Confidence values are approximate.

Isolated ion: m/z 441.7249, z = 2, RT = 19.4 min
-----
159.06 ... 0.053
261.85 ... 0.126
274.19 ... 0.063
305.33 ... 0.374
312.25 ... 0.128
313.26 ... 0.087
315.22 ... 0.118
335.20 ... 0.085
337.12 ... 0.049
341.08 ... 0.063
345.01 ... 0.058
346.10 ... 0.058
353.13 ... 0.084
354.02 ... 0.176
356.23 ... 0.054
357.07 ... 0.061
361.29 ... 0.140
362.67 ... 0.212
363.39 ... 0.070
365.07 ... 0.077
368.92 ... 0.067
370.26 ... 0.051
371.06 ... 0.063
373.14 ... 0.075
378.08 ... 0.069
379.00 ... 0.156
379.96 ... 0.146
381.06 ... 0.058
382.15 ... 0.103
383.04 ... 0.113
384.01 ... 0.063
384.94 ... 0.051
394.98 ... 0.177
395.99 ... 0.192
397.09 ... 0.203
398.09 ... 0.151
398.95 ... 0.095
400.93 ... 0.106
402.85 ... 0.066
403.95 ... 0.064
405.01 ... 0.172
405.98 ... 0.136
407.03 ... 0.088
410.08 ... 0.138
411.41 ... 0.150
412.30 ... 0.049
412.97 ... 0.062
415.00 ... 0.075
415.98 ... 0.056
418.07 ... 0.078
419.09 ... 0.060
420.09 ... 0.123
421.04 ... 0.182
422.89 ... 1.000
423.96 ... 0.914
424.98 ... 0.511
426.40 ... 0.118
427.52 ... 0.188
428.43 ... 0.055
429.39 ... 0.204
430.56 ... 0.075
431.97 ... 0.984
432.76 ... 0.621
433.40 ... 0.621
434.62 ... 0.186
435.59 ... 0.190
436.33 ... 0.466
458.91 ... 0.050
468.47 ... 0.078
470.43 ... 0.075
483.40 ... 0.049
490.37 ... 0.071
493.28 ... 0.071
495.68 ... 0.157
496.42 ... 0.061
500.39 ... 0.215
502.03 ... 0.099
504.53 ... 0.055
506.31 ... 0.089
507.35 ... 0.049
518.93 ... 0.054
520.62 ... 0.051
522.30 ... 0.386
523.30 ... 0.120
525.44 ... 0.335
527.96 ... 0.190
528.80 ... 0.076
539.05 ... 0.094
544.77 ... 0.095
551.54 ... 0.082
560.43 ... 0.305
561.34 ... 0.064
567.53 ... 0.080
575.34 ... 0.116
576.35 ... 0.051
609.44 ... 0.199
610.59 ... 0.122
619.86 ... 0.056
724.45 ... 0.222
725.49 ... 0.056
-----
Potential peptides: {"SADSPLHR": 0.98}
Modified residues: none
Mass error: -0.3 ppm
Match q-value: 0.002
Observed mass: 881.435 Da
Order not fixed by the main ion series: S1-A2, P5-L6, H7-R8
Peak assignments:
y4	522.30
y5²⁺	305.33
y6	724.45
y5	609.44
b4	361.29
y2	312.25
y4²⁺	261.85
y4 13C	523.30
b3	274.19
y6 13C	725.49
b2	159.06

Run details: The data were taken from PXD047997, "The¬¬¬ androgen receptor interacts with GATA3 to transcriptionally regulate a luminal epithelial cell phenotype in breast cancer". This one is from Homo sapiens. Digestion: trypsin. Mass spectrometer LTQ Orbitrap Velos, fragmentation CID. The fragment scans are low resolution (about ±0.5 m/z).